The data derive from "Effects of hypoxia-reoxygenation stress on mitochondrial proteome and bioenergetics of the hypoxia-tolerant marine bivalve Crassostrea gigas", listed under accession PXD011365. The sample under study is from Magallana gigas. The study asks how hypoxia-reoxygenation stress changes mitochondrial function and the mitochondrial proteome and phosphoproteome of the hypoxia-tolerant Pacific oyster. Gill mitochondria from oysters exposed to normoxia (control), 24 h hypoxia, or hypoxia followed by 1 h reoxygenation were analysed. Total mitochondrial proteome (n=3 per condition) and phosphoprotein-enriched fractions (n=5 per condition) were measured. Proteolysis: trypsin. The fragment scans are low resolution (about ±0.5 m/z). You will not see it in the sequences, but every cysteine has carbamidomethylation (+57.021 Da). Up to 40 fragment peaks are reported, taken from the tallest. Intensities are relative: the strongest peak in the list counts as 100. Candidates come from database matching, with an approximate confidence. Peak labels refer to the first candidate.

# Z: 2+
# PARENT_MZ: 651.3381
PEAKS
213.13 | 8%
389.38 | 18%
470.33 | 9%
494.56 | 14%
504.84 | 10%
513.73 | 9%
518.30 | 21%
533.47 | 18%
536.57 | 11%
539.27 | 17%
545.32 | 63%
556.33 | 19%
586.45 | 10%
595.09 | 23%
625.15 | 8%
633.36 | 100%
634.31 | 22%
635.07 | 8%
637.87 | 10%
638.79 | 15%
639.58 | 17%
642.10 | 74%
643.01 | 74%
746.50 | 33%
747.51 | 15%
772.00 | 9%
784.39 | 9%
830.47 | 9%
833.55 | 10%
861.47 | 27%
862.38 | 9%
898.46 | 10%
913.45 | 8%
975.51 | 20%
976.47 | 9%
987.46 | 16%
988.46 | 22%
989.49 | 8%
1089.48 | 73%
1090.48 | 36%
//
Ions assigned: y3 389.38; y4 518.30; y5 633.36; y6 746.50; y7 861.47; y8 975.51; y9 1089.48; y9^2 545.32; y10^2 595.09; b2 213.13; b5 556.33; b7 784.39; b8 913.45; b5-17 539.27; precursor-18^2 642.10; y5 iso1 634.31; y6 iso1 747.51; y7 iso1 862.38; y8 iso1 976.47; y9 iso1 1090.48
ID: IVNNDIDETIR, confident
Molecular formula: C54H92N16O21
Bonds covered: 8 of 10
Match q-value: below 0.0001
Residues whose order the peaks leave open: T9-R11